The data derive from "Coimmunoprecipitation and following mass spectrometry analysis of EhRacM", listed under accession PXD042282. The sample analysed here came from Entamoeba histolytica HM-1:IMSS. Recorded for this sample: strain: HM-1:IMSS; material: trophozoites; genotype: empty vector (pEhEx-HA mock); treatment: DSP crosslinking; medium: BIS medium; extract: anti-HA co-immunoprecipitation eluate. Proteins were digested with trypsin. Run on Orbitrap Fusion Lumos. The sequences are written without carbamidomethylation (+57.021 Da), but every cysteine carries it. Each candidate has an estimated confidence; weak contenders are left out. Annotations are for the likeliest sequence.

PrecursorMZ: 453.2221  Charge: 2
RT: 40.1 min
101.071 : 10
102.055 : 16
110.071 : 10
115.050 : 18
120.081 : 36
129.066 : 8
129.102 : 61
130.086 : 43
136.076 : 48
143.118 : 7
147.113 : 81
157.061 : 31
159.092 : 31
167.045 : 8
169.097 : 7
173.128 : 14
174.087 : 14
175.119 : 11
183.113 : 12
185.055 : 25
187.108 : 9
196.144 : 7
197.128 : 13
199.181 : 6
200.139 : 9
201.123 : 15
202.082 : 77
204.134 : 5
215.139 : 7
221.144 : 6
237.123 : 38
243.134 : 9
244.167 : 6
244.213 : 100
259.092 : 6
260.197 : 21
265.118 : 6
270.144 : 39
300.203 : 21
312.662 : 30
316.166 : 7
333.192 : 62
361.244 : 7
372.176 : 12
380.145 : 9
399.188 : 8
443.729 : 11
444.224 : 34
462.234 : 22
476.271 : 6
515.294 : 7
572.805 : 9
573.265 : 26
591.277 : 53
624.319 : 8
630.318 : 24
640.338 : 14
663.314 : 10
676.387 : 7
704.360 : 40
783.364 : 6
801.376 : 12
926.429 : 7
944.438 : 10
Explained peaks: [(147.113, "y1 +K"), (333.192, "y2 +W"), (462.234, "y3 +E"), (591.277, "y4 +E"), (704.360, "y5 +I"), (202.082, "b2 +SN"), (129.102, "y1-H2O"), (130.086, "y1-NH3"), (316.166, "y2-NH3"), (444.224, "y3-H2O"), (573.265, "y4-H2O"), (801.376, "y6-NH3"), (185.055, "b2-NH3"), (174.087, "a2"), (372.176, "IEE internal"), (102.055, "Imm-E"), (159.092, "Imm-W")]
Sequence: SNIEEWK, 0.99
Modifications: none; Elemental formula: C40H60N10O14; Calculated mass: 904.4290 Da; Mass error: +0.7 ppm; Bond coverage: 5 of 6; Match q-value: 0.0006; Protein's organism: Entamoeba histolytica; Precursor neutral mass: 904.430 Da; Stretches of unproven order: S1-N2